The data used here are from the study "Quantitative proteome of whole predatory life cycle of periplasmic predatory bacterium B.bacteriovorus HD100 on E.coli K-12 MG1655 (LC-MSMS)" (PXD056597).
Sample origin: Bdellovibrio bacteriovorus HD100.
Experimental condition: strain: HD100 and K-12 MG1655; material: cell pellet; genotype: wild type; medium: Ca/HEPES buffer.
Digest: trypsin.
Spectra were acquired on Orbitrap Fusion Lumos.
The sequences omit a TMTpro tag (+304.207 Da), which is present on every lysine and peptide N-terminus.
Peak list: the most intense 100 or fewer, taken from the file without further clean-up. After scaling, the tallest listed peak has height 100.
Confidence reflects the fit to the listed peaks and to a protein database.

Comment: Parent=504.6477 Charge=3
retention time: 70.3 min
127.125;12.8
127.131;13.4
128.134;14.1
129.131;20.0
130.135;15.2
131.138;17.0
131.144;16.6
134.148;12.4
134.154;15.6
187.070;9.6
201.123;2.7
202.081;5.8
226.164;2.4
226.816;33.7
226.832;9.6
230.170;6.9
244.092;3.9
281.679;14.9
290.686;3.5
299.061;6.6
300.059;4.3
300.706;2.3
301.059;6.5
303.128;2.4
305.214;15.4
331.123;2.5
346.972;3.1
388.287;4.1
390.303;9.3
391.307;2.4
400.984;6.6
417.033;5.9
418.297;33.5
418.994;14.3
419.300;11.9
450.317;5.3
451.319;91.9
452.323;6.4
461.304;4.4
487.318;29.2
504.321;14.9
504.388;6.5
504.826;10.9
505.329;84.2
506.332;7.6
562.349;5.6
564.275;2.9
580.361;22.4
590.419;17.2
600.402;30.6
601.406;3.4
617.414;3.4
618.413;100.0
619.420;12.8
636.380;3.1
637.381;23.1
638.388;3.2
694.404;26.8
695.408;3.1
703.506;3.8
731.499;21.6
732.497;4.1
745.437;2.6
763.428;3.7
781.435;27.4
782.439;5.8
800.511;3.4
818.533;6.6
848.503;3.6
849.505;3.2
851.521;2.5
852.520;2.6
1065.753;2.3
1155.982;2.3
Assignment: ISILSGGEK (99%)
PTMs: only the fixed ones
Molecular formula: C55[13C]14H120N12[15N]4O20
Calculated monoisotopic mass: 1510.9216 Da
Precursor mass error: -0.2 ppm
Explained intensity: 72%
Bond coverage: 7 of 8
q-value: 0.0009
Observed mass: 1510.921 Da
Fragment annotation: [(127.125, "reporter"), (127.131, "reporter"), (128.134, "reporter"), (129.131, "reporter"), (130.135, "reporter"), (131.138, "reporter"), (131.144, "reporter"), (134.148, "reporter"), (134.154, "reporter"), (187.070, "internal GE"), (201.123, "internal SI"), (202.081, "internal SGG"), (226.164, "y1^2+"), (244.092, "internal GGE"), (281.679, "y2-H2O^2+"), (290.686, "y2^2+"), (305.214, "tag ion"), (331.123, "internal SGGE"), (390.303, "a1"), (391.307, "a1 13C"), (418.297, "b1"), (419.300, "b1 13C"), (451.319, "y1"), (452.323, "y1 13C"), (487.318, "b2-H2O"), (562.349, "y2-H2O"), (580.361, "y2"), (590.419, "a3"), (600.402, "b3-H2O"), (601.406, "b3-H2O 13C"), (618.413, "b3"), (619.420, "b3 13C"), (637.381, "y3"), (638.388, "y3 13C"), (694.404, "y4"), (695.408, "y4 13C"), (703.506, "a4"), (731.499, "b4"), (732.497, "b4 13C"), (763.428, "y5-H2O"), (781.435, "y5"), (782.439, "y5 13C"), (800.511, "b5-H2O"), (818.533, "b5")]